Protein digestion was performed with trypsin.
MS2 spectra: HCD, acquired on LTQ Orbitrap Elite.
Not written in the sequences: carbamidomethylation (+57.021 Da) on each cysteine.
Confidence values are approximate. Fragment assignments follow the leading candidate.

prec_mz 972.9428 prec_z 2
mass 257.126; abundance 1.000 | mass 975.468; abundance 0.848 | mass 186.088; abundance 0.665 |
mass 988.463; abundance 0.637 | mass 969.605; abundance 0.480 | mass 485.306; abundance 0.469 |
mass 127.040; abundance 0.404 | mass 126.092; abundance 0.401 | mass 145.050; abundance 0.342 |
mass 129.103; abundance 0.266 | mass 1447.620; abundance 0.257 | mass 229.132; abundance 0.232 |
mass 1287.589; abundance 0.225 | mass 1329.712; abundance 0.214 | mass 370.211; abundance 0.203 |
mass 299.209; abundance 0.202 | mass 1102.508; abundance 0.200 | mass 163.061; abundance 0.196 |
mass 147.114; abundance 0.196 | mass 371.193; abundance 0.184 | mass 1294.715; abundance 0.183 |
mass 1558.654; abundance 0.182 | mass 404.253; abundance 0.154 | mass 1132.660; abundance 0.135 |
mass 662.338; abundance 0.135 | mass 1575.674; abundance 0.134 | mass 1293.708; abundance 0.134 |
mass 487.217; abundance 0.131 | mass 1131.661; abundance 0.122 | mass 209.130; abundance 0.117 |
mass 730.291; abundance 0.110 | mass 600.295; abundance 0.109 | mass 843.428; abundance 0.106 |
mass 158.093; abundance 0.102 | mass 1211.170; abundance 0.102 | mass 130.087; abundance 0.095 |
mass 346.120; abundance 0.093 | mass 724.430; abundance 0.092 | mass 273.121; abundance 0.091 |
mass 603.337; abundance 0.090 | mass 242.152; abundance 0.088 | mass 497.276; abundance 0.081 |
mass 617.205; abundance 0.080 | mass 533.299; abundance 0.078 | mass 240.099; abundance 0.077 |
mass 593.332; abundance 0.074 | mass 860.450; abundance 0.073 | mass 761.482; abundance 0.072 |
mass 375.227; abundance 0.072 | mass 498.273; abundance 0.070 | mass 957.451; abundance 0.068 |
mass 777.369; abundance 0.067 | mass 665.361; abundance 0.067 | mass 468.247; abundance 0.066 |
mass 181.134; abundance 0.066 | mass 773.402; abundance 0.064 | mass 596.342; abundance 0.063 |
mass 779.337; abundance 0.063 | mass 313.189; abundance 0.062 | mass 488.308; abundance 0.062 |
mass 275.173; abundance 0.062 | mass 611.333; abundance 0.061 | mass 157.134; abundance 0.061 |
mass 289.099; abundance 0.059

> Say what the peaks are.
147.114 (y(1)), 404.253 (y(4)), 533.299 (y(5)), 662.338 (y(6)), 777.369 (y(7)), 988.463 (y(9)), 1102.508 (y(10)), 1287.589 (y(12)), 1447.620 (y(13)), 1575.674 (y(14)), 186.088 (b(2)), 257.126 (b(3)), 370.211 (b(4)), 498.273 (b(5)), 129.103 (y(1)-18), 130.087 (y(1)-17), 299.209 (y(3)-18), 1558.654 (y(14)-17), 779.337 (y(14)-18^2+), 240.099 (b(3)-17), 158.093 (a(2)), 229.132 (a(3)), 242.152 (int IQ), 289.099 (int QC), 313.189 (int AIQ), 346.120 (int QCG)

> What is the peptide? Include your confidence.
NAAIQCGQNPNDEESGIK
Reliability: 0.99

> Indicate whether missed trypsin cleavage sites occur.
None were missed.

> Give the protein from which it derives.
Inner nuclear membrane protein SRC1 (CAALFM_C602930WA, A0A1D8PQ22), residues 704 to 721.

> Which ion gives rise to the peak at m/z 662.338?
m/z 662.338 is due to y(6), that is, the last 6 residues (EESGIK), charge 1+.